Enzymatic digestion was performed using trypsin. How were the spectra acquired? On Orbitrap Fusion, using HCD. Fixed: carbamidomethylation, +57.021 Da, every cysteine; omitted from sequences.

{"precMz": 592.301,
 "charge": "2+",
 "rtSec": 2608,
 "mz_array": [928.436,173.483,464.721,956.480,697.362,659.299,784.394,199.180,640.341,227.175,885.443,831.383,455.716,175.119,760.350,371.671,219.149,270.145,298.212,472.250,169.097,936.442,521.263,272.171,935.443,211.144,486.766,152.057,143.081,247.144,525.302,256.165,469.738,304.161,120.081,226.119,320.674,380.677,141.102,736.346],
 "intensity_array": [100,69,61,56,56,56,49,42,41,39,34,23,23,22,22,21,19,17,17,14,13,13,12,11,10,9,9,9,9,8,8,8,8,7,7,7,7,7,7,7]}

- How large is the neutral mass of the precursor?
  That works out to 1182.587 Da: (m/z − 1.00728) × 2.

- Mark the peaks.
  b2 = 143.08, y1 = 175.12, b3 = 256.17, int. PAT = 270.15, y2 = 304.16, y6-H2O++ = 371.67, y6++ = 380.68, y8-H2O++ = 455.72, y8++ = 464.72, y9++ = 521.26, b6 = 525.30, y5 = 659.30, y6 = 760.35, y7 = 831.38, y8 = 928.44

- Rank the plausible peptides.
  {"AALPATPEEER": "firm, 99%"}
Looks chimeric with: LLATSGPAPAER/2 at m/z 591.83, with b2 = 227.18, b3 = 298.21, y4 = 472.25, y6 = 640.34, y7 = 697.36, y8 = 784.39, y9 = 885.44, y10 = 956.48